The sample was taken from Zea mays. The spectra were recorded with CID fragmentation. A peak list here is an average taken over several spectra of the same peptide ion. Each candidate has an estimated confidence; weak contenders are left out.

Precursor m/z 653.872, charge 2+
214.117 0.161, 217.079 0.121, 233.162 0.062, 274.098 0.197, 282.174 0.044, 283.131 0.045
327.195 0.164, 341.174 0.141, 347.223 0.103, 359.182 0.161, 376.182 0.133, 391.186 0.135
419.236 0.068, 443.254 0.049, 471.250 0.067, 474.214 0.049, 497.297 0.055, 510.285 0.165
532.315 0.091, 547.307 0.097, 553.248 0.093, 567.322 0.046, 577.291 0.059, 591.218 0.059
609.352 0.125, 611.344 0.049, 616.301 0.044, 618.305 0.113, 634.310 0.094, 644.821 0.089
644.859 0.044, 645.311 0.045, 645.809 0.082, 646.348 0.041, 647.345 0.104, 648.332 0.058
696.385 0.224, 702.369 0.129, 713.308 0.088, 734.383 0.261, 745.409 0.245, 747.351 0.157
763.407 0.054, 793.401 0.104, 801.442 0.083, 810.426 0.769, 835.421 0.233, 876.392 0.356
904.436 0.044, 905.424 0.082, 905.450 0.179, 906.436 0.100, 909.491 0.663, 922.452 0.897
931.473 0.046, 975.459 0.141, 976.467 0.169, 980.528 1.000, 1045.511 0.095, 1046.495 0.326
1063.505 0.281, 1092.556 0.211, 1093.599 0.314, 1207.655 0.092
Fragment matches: 214.12 = b2; 327.20 = b3; 347.22 = y3; 497.30 = b5; 510.29 = y4; 547.31 = y10(2+); 609.35 = y5; 611.34 = b6; 644.86 = precursor-H2O(2+); 696.39 = y6; 793.40 = y7-NH3; 810.43 = y7; 909.49 = y8; 980.53 = y9; 1093.60 = y10; 1207.66 = y11
Peptide call: VNIAVNSVYISK [confident]
Modified residues: none; Molecular formula: C59H99N15O18; Explained intensity: 39%; Order taken from the database: I10-K12